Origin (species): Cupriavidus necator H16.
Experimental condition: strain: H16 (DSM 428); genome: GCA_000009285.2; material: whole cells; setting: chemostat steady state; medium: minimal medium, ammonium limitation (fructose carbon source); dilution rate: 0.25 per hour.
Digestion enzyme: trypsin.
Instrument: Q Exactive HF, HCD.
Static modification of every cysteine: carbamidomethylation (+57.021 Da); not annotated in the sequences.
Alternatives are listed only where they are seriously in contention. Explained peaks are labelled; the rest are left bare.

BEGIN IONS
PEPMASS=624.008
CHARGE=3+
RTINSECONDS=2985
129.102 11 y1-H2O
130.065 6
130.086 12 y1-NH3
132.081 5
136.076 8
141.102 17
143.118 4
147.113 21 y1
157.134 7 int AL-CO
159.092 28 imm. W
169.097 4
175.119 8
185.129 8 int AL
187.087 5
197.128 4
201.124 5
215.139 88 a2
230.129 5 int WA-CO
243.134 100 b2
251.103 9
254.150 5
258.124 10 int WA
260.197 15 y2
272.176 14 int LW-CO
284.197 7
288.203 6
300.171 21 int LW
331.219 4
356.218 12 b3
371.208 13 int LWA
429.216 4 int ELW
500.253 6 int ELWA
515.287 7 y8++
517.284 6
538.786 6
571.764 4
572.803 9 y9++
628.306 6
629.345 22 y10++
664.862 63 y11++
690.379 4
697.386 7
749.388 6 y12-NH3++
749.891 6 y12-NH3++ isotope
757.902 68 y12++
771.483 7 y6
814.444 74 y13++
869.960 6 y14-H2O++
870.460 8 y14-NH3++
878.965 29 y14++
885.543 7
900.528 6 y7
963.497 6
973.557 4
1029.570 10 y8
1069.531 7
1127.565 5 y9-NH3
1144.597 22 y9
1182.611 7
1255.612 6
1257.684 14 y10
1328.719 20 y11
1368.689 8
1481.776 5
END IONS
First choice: IELWALDEENRQLLK
Chance of being right: 0.99
Modifications: none
Elemental formula: C84H136N22O26
Explained intensity: 81%
Bonds covered: 11 of 14
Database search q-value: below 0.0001
Protein: Hydrogenase expression/formation protein HoxQ (hoxQ, P31911)
Species: Cupriavidus necator
Residues the ladder does not order: N10-L13